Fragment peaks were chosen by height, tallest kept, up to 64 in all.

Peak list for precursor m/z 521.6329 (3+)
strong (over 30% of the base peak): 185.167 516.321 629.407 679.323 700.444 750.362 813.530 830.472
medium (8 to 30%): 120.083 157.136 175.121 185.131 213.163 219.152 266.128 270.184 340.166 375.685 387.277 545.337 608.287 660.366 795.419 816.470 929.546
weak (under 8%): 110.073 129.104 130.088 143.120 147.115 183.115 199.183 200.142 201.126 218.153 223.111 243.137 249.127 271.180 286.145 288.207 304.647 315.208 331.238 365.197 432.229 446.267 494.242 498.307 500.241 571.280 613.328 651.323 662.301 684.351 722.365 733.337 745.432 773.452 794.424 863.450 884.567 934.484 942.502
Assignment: HQVENAALALEVLR (99%)
Chemical formula: C68H115N21O21
Error: +12.3 ppm
Matched intensity: 54%
Bonds covered: 12 of 13
From protein: Dihydrofolate synthase/folylpolyglutamate synthase (RAK27_16295, A0AAW9K7N2)
Position in protein: 262-275
Protein's organism: Carnobacterium maltaromaticum
Ion assignments:
- immonium H, 110.07
- AL-CO internal, 157.14
- y1, 175.12
- AL internal, 185.13
- LE internal, 243.14
- b2, 266.13
- y2-NH3, 271.18
- y2, 288.21
- b5^2, 304.65
- y5^2, 315.21
- b6^2, 340.17
- b3, 365.20
- b7^2, 375.69
- y3, 387.28
- b8^2, 432.23
- b4, 494.24
- y4-H2O, 498.31
- y4, 516.32
- b5, 608.29
- y5, 629.41
- b6-NH3, 662.30
- b6, 679.32
- y6, 700.44
- a7, 722.37
- b7-NH3, 733.34
- b7, 750.36
- y7, 813.53
- b8, 863.45
- y8, 884.57
- b9, 934.48
Looks chimeric with: IVGLDVDLAK/2 at m/z 521.82, with y1 147.12, b2 213.16, y2 218.15, b3 270.18, y3 331.24, y4 446.27, y5 545.34, y6 660.37, y7 773.45, y8 830.47, y9 929.55

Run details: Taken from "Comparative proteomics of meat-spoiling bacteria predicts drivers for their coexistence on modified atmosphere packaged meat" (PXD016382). Sample conditions: material: bacterial cells; medium: meat simulation medium; time: exponential growth phase. Proteolytic enzyme: trypsin. Acquired on Q Exactive HF-X with HCD.